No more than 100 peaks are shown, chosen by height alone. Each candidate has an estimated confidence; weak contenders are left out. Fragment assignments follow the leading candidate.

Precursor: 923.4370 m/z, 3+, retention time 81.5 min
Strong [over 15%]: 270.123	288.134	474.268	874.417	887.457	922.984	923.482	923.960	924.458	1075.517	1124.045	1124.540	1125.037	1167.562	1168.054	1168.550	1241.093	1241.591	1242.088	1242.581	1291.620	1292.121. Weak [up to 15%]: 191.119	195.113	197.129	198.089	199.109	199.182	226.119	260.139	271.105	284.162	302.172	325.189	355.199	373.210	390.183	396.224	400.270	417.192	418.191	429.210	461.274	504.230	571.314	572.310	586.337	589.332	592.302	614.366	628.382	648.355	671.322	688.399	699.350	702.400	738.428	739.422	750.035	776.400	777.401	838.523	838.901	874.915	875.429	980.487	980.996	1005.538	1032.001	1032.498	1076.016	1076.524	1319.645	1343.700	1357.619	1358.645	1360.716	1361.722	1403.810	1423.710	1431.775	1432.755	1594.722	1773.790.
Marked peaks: 474.268 (y4); 887.457 (y8); 1357.619 (y12); 838.901 (y14^2+); 874.417 (y15^2+); 980.487 (y17^2+); 1032.001 (y18^2+); 1075.517 (y19^2+); 1124.045 (y20^2+); 1167.562 (y21^2+); 1241.093 (y22^2+); 1291.620 (y23^2+); 288.134 (b2); 270.123 (b2-18); 417.192 (b3-18); 504.230 (b4-18); 260.139 (a2); 874.915 (y15^2+ 13C); 980.996 (y17^2+ 13C); 1032.498 (y18^2+ 13C); 1076.016 (y19^2+ 13C); 1076.524 (y19^2+ 13C2); 1124.540 (y20^2+ 13C); 1125.037 (y20^2+ 13C2); 1168.054 (y21^2+ 13C); 1168.550 (y21^2+ 13C2); 1241.591 (y22^2+ 13C); 1242.088 (y22^2+ 13C2); 1242.581 (y22^2+ 13C3); 1292.121 (y23^2+ 13C)
Sequence: WTFSPSCLVAYRPEEDANLDVAER
Confidence in the match: very high, 99%
Modifications: none
Theoretical neutral mass: 2767.2912 Da
Matched intensity: 67%
Source protein: E3 ubiquitin-protein ligase MIB2 (Mib2, Q8R516)
Protein positions: 385-408
Precursor neutral mass: 2767.289 Da

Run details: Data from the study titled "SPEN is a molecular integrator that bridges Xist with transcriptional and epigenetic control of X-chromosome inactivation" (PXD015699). Taxonomy: Mus musculus. The sample: material: nuclear extract; extract: GFP-trap immunoprecipitate. The peptides come from proteins digested with trypsin. Fragmentation: HCD; instrument: Q Exactive HF-X.